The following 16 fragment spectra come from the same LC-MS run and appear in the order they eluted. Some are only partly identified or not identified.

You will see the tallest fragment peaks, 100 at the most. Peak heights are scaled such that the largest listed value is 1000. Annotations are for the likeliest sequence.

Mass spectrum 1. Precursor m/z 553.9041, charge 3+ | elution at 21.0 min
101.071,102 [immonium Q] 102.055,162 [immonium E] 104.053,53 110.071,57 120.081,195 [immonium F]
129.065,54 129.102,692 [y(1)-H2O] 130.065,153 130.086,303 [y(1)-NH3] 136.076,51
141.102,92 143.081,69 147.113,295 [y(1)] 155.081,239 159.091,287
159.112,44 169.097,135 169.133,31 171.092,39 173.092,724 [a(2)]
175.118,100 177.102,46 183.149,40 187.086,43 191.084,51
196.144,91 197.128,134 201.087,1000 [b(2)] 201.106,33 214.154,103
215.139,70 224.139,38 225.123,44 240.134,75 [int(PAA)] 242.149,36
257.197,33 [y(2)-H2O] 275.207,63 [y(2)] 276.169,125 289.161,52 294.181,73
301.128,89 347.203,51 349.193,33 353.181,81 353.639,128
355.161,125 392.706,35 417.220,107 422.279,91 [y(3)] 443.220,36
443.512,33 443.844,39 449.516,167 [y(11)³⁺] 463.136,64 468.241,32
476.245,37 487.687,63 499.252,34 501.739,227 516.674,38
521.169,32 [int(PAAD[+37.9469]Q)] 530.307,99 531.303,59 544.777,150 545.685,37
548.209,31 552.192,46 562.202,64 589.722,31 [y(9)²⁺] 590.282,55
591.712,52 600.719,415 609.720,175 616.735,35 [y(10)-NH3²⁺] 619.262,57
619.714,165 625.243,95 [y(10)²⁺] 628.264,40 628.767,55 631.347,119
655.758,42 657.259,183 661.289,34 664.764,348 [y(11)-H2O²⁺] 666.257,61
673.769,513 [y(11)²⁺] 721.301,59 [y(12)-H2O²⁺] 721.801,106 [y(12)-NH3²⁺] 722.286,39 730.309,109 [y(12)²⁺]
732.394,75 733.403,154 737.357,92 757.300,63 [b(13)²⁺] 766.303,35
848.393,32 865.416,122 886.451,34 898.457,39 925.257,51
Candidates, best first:
* AELPAADQC[+57.0215]EDFKK with a calcium ion in place of two protons (+37.947 Da) (unlocalised) (90%)
Observed mass: 1658.690 Da

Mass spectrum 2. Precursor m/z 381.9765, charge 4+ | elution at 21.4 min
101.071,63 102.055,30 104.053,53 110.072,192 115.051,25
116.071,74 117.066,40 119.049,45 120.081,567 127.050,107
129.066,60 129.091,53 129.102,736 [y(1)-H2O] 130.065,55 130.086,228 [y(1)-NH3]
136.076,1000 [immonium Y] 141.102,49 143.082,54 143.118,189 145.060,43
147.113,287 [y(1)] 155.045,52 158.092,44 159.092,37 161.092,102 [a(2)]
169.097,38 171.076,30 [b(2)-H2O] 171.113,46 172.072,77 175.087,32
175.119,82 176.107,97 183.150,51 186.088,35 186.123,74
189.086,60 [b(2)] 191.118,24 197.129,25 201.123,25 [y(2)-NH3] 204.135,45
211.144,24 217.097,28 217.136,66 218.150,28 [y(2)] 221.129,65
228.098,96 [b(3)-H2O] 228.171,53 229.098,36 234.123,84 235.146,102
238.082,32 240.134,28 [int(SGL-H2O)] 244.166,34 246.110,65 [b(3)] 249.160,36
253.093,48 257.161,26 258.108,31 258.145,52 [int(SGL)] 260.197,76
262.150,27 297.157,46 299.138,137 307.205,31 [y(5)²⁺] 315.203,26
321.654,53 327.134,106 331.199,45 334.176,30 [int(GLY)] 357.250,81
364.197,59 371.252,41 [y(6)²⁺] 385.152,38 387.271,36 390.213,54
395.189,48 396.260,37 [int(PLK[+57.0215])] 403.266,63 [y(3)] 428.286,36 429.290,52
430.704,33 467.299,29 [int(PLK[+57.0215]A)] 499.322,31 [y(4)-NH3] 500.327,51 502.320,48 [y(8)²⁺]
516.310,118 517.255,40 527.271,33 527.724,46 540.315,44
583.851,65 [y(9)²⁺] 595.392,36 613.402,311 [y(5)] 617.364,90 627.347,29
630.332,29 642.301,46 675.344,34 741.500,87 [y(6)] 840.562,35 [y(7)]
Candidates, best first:
* TSGLYYVKPLK[+57.0215]AK (90%)
Observed mass: 1523.877 Da

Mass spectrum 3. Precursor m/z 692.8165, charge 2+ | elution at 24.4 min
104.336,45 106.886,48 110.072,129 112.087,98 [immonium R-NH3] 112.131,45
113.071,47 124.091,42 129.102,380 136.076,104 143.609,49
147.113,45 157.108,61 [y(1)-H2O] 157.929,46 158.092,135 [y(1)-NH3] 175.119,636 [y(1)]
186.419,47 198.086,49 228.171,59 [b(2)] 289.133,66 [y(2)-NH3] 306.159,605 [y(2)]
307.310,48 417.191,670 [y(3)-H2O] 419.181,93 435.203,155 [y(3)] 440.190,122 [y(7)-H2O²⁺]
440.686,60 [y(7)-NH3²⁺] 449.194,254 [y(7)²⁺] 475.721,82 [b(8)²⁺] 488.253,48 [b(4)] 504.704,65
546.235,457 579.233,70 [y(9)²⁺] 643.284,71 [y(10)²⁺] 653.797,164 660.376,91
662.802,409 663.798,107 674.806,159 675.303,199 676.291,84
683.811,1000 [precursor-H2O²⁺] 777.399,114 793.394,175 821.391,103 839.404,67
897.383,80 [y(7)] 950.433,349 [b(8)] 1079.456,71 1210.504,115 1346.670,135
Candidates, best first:
* VKMEPVVEEMR, carrying a calcium ion in place of two protons (+37.947 Da) at an undetermined site (90%)
Observed mass: 1383.618 Da

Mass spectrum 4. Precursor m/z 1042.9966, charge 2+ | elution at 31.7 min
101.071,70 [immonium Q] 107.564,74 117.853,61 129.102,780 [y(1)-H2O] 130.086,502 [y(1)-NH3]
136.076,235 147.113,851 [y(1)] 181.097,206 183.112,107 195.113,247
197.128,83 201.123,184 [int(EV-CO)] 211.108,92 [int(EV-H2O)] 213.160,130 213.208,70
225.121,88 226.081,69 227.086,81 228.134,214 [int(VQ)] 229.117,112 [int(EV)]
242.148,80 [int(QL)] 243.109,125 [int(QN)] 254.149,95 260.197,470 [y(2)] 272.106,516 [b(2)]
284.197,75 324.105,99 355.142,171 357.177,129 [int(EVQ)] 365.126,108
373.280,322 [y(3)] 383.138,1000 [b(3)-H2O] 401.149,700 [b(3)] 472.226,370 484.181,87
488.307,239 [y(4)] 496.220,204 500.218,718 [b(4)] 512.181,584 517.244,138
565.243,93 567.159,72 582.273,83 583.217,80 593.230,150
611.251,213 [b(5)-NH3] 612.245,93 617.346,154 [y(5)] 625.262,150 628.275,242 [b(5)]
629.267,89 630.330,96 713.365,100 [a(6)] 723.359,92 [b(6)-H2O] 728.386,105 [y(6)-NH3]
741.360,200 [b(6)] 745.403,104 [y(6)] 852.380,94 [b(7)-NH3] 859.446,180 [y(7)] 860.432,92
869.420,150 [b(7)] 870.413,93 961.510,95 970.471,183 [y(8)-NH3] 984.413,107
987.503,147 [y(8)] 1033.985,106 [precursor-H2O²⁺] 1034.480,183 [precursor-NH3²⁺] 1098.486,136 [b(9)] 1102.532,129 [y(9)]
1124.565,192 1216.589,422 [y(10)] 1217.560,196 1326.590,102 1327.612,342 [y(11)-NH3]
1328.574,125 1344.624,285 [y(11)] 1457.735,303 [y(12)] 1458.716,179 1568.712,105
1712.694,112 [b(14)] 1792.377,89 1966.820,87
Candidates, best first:
* C[+39.9949]KEVQLQNDQNQEDLLK (75%)
* another sequence or form (25%)
Observed mass: 2083.979 Da

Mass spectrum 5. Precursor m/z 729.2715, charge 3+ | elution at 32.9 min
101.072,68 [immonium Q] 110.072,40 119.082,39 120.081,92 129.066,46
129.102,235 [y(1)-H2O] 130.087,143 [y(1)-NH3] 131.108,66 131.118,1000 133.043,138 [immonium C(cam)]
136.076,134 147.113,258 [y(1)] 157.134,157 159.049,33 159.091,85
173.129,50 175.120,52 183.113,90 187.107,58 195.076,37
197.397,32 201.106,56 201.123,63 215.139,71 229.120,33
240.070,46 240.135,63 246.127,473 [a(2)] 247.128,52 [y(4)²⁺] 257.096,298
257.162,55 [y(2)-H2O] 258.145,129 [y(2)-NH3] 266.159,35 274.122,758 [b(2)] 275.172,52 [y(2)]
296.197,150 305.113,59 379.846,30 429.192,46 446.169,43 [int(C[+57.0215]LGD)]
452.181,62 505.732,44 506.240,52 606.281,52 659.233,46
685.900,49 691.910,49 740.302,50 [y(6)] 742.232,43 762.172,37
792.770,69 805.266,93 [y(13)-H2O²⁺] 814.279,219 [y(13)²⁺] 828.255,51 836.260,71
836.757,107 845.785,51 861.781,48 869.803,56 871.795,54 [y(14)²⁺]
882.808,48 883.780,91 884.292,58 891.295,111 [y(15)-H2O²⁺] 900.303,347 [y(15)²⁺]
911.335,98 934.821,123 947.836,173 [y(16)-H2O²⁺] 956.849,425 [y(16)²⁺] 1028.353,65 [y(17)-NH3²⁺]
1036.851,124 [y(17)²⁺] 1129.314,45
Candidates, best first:
* LC[+57.0215]LGDVC[+57.0215]TC[+57.0215]AEESC[+57.0215]SMQK and a calcium ion in place of two protons (+37.947 Da), position not fixed by the fragments (90%)
Observed mass: 2184.793 Da

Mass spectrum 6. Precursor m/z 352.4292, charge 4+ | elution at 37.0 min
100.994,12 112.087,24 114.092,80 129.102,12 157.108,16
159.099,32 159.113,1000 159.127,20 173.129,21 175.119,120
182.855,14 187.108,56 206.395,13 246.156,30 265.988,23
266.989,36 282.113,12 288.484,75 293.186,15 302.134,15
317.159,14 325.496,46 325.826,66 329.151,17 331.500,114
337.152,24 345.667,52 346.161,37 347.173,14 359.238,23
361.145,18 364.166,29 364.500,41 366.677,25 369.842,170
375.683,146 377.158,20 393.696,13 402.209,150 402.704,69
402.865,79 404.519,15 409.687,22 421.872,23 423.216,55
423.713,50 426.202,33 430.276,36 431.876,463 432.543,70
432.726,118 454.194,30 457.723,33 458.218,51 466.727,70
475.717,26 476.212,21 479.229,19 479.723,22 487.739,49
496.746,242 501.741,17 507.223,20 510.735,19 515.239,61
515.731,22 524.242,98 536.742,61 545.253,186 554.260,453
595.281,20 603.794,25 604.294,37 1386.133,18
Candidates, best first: not identified
Observed mass: 1405.688 Da

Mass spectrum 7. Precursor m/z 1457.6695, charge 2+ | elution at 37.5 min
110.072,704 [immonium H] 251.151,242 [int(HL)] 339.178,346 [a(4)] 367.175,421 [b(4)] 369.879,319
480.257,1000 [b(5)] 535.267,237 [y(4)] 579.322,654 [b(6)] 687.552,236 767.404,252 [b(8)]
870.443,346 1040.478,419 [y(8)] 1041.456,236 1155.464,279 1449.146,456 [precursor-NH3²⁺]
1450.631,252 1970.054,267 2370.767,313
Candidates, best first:
* TGAHLVSTHNAEENNALDEFTQWSSR (60%)
* another sequence or form (40%)
Observed mass: 2913.324 Da

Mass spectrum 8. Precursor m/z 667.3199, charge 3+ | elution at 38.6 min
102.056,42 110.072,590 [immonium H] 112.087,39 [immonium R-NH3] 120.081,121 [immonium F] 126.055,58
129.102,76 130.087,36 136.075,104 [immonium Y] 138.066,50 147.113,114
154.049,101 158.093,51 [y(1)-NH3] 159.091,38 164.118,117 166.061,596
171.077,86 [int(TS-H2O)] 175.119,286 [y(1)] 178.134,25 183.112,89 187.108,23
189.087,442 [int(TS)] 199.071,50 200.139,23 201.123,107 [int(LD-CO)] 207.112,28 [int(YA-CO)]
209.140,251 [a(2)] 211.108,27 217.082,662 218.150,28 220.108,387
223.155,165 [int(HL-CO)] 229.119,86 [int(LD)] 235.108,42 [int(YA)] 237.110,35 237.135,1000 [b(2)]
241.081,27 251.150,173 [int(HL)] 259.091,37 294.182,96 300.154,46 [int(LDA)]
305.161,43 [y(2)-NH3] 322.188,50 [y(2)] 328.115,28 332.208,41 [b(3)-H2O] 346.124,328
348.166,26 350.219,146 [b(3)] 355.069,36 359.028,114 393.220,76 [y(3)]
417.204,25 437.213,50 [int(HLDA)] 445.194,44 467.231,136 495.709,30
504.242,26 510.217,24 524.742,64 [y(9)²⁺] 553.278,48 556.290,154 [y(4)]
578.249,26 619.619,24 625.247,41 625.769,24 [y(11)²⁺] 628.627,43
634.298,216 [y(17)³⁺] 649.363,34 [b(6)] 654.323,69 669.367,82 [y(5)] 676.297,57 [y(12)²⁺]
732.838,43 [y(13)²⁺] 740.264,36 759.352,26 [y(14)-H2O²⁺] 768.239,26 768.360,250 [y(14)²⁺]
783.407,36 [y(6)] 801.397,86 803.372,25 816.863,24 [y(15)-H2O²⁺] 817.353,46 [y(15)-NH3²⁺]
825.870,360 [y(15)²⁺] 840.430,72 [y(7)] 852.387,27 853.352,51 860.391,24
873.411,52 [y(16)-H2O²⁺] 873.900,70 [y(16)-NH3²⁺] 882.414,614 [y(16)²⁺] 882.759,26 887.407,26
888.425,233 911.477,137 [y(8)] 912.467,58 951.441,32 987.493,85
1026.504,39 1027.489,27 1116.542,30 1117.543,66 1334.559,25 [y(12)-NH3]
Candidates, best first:
* VHLDAITSDDAGNIYAFR, carrying a sodium ion in place of a proton (+21.982 Da) at an undetermined site (90%)
Observed mass: 1998.938 Da

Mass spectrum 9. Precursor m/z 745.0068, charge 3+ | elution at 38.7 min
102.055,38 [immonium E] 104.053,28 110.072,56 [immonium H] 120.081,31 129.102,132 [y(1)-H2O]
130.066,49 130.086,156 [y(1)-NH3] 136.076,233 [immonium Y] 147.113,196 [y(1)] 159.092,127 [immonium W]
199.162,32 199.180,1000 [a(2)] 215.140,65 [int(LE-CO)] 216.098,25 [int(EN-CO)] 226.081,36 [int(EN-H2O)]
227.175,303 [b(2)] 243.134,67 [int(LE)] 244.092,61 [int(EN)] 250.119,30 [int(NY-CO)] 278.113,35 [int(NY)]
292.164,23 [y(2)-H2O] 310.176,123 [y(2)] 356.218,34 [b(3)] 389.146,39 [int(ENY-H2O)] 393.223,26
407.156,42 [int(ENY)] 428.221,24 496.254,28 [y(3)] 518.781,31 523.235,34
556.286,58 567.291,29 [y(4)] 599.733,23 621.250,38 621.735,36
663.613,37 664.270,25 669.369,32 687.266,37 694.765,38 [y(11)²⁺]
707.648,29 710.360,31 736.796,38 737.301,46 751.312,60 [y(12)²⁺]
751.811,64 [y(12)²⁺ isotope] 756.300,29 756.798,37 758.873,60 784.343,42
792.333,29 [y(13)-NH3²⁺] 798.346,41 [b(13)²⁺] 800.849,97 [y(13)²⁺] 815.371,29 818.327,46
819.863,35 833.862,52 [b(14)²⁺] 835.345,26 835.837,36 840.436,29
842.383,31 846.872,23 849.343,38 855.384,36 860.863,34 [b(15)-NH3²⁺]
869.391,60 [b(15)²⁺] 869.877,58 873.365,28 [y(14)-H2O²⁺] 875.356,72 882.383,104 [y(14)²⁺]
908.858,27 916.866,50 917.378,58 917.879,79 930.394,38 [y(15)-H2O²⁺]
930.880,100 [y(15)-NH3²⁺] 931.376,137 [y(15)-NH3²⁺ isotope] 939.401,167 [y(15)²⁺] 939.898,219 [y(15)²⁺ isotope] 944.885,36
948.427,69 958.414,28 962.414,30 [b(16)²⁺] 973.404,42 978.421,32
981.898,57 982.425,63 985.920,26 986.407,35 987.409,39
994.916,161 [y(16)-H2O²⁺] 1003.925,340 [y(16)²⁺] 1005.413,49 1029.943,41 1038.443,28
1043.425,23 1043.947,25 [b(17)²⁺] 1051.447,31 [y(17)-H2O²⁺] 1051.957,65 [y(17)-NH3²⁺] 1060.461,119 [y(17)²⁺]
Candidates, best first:
* LLENYVIEQC[+57.0215]TGHAAWYK and a calcium ion in place of two protons (+37.947 Da), position not fixed by the fragments (90%)
Observed mass: 2231.999 Da

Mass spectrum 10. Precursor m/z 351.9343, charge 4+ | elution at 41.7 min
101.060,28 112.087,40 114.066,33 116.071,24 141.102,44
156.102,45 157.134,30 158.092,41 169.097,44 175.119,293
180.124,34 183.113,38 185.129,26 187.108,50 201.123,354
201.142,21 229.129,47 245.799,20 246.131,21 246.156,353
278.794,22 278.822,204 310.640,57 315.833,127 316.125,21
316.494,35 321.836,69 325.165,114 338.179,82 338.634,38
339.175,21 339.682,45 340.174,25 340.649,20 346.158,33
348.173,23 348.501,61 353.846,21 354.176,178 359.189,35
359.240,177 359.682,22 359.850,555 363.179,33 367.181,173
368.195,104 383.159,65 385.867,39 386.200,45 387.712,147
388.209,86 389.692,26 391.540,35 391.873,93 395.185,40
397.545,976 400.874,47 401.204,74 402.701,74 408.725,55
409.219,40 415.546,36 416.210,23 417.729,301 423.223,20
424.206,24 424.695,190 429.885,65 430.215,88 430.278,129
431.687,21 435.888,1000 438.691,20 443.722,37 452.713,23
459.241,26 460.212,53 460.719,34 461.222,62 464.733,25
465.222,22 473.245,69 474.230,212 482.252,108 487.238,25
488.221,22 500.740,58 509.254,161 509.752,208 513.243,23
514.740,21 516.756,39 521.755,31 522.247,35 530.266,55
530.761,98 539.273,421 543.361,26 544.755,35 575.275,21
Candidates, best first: no confident match
Observed mass: 1403.708 Da

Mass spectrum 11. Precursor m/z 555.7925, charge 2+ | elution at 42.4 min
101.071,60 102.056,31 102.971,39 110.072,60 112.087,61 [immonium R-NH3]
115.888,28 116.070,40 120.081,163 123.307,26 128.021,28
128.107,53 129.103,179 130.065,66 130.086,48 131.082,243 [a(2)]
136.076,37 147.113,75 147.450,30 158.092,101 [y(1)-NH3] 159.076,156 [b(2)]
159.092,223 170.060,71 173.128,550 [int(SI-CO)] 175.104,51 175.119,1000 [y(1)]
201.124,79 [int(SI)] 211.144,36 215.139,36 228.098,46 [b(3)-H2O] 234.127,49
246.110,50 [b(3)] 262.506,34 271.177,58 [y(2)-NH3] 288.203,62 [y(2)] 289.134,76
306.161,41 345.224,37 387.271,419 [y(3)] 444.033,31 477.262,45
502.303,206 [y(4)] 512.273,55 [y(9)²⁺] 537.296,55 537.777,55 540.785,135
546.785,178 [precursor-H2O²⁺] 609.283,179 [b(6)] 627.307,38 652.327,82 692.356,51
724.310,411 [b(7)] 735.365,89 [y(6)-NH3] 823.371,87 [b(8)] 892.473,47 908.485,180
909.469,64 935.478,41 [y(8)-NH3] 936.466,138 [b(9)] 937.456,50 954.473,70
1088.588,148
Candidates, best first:
* SASILDDVLR + a sodium ion in place of a proton (+21.982 Da) (site open) (90%)
Observed mass: 1109.570 Da

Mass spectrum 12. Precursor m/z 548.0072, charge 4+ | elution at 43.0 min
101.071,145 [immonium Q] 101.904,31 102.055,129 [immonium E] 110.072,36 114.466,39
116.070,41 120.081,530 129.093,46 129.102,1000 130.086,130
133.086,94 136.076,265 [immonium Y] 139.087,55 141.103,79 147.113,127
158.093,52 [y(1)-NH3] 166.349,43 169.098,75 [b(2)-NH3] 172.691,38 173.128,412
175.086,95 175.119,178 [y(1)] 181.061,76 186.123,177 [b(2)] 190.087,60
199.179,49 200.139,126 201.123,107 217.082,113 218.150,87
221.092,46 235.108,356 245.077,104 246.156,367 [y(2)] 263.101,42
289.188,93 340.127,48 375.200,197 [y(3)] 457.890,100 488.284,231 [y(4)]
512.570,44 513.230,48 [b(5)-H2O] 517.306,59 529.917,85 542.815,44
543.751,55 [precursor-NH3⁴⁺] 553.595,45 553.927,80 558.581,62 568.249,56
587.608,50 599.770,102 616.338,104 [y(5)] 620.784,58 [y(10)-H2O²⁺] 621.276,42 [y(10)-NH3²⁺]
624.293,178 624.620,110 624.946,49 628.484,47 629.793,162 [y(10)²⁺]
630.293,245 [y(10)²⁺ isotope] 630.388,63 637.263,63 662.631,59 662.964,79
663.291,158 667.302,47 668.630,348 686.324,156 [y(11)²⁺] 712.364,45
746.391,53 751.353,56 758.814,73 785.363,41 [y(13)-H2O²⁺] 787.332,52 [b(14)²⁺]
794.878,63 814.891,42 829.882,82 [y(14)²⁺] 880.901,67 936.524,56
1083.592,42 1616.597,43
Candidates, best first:
* GKDETASEIYALQEQLEAR and a potassium ion in place of a proton (+37.956 Da), position not fixed by the fragments (90%)
Observed mass: 2188.000 Da

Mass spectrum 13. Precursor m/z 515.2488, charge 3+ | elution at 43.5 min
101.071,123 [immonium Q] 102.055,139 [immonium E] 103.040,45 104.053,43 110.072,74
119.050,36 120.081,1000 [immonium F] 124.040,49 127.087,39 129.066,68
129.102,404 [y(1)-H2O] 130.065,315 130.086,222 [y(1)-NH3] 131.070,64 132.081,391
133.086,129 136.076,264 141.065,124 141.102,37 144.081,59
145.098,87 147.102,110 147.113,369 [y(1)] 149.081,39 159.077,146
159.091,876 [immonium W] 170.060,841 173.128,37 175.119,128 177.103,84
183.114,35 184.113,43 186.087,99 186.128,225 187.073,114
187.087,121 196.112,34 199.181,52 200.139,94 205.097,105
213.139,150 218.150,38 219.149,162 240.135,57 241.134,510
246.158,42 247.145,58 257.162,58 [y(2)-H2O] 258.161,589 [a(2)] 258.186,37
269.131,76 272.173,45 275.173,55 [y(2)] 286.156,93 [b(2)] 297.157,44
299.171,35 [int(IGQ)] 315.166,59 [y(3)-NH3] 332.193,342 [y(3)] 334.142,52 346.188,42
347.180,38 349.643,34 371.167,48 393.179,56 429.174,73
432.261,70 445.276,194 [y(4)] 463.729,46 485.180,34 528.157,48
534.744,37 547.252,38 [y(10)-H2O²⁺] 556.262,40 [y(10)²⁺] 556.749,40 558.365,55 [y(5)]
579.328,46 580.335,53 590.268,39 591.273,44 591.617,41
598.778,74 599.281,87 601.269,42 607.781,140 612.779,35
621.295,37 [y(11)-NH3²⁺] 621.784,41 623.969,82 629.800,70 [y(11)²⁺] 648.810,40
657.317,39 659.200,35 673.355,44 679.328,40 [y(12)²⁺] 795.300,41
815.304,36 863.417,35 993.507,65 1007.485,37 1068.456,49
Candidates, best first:
* WVFGETDELIGQK plus a sodium ion in place of a proton (+21.982 Da), site not determined (90%)
Observed mass: 1542.725 Da

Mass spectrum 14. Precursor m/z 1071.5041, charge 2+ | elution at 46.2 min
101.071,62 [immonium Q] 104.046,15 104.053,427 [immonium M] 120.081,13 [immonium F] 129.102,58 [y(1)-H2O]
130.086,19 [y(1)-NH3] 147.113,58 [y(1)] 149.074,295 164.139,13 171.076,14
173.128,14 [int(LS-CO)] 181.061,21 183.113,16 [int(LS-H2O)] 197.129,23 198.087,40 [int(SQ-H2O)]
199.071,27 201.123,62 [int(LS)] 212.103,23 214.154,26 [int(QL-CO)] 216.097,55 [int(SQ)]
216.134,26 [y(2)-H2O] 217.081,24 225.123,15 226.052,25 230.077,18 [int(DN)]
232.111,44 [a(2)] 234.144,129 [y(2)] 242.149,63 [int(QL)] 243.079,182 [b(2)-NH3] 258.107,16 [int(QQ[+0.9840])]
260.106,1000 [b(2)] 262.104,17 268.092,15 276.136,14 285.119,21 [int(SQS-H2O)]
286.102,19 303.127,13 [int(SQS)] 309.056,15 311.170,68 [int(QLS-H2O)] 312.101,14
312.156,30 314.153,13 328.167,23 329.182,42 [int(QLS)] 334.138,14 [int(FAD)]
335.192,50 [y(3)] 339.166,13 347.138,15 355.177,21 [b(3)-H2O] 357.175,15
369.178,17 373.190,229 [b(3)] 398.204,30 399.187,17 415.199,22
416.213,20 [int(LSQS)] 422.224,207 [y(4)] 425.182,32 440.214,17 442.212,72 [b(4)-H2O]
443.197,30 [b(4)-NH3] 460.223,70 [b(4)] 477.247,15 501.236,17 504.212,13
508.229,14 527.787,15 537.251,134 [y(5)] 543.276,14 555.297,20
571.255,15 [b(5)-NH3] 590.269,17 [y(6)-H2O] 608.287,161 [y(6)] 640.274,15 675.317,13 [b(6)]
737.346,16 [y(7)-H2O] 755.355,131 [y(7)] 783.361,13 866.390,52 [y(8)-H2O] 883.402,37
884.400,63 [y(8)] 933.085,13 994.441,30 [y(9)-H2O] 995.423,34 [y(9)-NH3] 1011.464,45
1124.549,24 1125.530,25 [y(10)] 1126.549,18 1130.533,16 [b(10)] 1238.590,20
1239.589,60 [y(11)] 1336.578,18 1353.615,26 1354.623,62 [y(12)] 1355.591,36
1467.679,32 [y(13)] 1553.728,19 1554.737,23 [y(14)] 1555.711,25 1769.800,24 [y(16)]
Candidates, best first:
* MQLSQSLDNLQQ[+0.9840]FADSTSK (95%)
Observed mass: 2140.994 Da

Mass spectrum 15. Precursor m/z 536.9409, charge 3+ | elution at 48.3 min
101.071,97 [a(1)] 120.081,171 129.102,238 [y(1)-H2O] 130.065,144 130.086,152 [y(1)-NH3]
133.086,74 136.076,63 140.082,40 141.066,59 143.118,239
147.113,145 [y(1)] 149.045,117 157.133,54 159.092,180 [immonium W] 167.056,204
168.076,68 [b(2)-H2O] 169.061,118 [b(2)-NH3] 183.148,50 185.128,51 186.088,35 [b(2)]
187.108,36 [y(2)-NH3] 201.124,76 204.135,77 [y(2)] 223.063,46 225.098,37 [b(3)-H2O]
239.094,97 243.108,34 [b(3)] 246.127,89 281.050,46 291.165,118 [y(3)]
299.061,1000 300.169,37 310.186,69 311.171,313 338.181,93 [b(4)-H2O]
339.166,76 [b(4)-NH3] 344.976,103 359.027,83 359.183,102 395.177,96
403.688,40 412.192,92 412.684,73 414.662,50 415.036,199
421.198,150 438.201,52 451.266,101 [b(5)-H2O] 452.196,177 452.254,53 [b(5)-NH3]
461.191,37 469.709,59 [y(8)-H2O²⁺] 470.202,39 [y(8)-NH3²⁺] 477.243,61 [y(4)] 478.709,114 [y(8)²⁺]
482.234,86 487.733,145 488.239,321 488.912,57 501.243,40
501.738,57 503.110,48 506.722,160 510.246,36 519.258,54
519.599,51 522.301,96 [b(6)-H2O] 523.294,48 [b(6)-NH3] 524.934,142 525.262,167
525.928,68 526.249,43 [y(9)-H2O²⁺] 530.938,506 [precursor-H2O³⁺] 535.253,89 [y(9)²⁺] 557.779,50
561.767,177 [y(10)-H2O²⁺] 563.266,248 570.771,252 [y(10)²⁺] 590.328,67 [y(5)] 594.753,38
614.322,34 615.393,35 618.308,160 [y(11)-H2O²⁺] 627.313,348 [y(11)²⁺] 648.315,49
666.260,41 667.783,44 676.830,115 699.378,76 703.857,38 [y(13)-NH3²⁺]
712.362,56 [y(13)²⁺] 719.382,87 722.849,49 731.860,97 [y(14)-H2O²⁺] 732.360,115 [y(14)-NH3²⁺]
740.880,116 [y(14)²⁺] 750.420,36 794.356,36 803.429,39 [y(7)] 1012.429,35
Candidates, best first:
* QGGIIAIDNVLWSGK plus a calcium ion in place of two protons (+37.947 Da), site not determined (90%)
Observed mass: 1607.801 Da

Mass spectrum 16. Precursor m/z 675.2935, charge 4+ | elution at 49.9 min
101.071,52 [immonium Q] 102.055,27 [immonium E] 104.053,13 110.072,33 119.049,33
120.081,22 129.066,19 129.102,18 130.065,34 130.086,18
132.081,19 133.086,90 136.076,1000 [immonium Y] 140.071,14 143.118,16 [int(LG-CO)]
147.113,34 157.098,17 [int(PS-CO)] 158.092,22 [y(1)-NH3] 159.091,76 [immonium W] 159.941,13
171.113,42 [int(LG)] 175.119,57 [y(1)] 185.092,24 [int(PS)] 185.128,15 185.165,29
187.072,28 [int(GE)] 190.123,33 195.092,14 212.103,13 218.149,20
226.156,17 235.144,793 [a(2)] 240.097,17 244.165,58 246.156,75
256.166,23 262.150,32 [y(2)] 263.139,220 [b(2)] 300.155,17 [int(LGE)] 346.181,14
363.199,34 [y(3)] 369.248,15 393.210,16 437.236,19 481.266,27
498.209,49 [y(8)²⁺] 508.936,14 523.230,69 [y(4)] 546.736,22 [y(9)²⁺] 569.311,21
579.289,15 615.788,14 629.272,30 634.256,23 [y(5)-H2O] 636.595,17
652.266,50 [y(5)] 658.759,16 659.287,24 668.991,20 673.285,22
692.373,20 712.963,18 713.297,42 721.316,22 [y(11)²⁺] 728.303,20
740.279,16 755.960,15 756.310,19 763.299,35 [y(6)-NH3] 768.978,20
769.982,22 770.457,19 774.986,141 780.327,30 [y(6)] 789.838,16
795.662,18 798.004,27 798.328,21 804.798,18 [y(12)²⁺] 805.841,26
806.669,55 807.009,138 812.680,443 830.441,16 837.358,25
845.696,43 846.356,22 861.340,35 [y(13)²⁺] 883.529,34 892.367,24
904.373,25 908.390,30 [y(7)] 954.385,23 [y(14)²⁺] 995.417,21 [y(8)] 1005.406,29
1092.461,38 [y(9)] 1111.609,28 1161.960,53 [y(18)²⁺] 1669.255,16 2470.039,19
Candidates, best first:
* YVLGEQTWIEYWPSQQEC[+57.0215]TSR with a calcium ion in place of two protons (+37.947 Da) (unlocalised) (90%)
Observed mass: 2697.145 Da

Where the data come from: Biological source: Salmo salar. Protease for the digest: trypsin. Instrument: Q Exactive; fragmentation: HCD.